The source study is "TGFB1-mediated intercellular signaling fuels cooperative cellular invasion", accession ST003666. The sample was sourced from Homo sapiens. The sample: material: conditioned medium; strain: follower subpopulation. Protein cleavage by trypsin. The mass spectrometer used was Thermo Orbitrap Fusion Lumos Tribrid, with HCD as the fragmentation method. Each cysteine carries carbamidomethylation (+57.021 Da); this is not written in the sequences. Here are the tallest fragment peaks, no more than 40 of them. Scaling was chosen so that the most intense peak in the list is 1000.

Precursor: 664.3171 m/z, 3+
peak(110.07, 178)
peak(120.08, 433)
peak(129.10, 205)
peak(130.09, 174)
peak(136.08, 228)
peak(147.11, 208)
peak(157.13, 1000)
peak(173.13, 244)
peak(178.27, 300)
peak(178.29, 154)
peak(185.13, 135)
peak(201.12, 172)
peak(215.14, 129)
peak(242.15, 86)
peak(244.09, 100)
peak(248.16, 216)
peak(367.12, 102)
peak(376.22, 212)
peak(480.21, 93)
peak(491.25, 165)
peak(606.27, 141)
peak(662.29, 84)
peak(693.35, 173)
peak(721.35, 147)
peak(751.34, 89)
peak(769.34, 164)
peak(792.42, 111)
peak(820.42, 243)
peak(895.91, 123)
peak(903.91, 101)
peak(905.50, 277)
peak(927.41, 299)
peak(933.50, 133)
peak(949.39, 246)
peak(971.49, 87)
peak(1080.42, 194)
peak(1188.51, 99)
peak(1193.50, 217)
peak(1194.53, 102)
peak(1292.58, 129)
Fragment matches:
a2+: 157.13
y9+: 927.41
a9+: 905.50
b8+: 820.42
Y immonium: 136.08
y2+: 248.16
y4+: 376.22
y1+: 147.11
y1-H2O+: 129.10
y1-NH3+: 130.09
a7+: 693.35
y5+: 491.25
y7+: 769.34
b7+: 721.35
y6+: 606.27
b2+: 185.13
b9+: 933.50
int(TI): 215.14
a8+: 792.42
y17++: 903.91
int(DGA): 244.09
int(IQ): 242.15
Sequence: AIQDGTIVLMGTYDDGATK, carrying a sodium ion in place of a proton (+21.982 Da) at an undetermined site
Confidence: high
Protein: Protein FAM3C (FAM3C, Q92520)
Protein's organism: Homo sapiens